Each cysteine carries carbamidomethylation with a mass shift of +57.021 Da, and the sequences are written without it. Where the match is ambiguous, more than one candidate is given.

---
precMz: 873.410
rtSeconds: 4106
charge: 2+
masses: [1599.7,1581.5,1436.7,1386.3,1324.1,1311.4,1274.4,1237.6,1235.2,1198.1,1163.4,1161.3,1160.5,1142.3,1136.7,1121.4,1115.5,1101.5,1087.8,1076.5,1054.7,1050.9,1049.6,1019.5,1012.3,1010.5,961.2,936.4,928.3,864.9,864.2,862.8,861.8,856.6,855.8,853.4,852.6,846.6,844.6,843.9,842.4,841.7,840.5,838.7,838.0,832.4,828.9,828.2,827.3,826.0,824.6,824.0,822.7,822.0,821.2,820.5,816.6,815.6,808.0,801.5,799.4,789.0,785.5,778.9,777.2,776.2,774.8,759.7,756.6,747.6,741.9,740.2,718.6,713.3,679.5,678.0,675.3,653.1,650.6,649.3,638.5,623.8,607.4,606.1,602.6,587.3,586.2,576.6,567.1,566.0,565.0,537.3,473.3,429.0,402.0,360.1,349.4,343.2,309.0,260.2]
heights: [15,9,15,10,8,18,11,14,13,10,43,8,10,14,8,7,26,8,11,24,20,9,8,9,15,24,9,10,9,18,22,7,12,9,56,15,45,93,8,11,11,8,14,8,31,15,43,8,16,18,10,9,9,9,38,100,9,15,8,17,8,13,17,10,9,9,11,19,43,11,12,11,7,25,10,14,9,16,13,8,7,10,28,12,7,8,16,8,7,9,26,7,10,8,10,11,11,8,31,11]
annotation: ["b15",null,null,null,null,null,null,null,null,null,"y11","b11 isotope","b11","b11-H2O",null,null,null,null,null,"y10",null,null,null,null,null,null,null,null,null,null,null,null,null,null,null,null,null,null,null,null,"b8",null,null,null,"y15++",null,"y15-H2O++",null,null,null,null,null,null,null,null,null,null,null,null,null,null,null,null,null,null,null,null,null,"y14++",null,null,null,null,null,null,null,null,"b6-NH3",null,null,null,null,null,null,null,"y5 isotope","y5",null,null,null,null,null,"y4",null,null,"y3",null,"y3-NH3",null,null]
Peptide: AYSNFSN(deam)GCSALINVK, 99%
Modified residues: deamidation on N7 | Formula: C75H116N20O26S | Intensity explained: 19% | Backbone bonds with an ion: 9 of 15

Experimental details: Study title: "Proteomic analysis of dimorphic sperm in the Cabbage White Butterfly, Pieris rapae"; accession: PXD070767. The origin of the sample is Pieris rapae rapae. Sample conditions: health: wild-caught adult male. The protease here was trypsin. Fragmentation by CID; spectra measured on Orbitrap Fusion Lumos. The fragment scans are low resolution (about ±0.5 m/z).